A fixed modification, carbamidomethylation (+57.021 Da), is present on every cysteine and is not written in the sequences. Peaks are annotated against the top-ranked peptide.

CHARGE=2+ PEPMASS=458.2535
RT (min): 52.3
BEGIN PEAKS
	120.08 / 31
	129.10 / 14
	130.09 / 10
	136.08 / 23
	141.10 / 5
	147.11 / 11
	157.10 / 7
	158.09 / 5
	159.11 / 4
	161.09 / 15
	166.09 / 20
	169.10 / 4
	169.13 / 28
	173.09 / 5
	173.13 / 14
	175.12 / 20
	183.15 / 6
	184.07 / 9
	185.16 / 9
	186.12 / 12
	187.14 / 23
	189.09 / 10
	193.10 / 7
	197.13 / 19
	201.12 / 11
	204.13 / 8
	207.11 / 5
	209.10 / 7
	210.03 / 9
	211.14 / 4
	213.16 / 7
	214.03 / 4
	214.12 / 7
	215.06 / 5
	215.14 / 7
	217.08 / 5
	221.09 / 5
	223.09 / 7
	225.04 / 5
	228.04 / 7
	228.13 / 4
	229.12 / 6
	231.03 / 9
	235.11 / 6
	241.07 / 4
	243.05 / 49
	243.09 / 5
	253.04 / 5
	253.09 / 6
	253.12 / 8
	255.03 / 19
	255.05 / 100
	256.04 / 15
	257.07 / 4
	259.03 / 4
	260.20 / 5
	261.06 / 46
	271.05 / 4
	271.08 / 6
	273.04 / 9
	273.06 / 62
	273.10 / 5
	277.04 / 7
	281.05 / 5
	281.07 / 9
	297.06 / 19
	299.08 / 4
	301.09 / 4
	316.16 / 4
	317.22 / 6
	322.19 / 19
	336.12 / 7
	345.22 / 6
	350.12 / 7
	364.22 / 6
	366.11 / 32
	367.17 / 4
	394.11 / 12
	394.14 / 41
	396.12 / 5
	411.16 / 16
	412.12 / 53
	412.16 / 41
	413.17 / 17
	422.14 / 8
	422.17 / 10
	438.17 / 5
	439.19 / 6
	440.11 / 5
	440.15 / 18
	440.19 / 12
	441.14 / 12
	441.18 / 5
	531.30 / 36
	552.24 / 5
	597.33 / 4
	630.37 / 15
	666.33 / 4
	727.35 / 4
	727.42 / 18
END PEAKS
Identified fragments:
y1+	175.12
y3+	345.22
y4+	531.30
y5+	630.37
y6+	727.42
y6++	364.22
b2+	189.09
y1-NH3+	158.09
a2+	161.09
Proposed sequence: TSPVWAVR, 75% or something else, 25%

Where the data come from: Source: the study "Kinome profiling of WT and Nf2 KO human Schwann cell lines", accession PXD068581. Organism: Homo sapiens. Sample conditions: strain: hTERT ipn02.3 2lambda Schwann cell line; material: cultured Schwann cells; genotype: NF2 knockout; clone: NF2 knockout clone 3; medium: DMEM with 10% fetal bovine serum; extract: multiplexed kinase inhibitor bead (MIB) enrichment. Enzymatic digestion was performed using trypsin. Tandem mass spectra were obtained on Q Exactive HF by means of HCD fragmentation.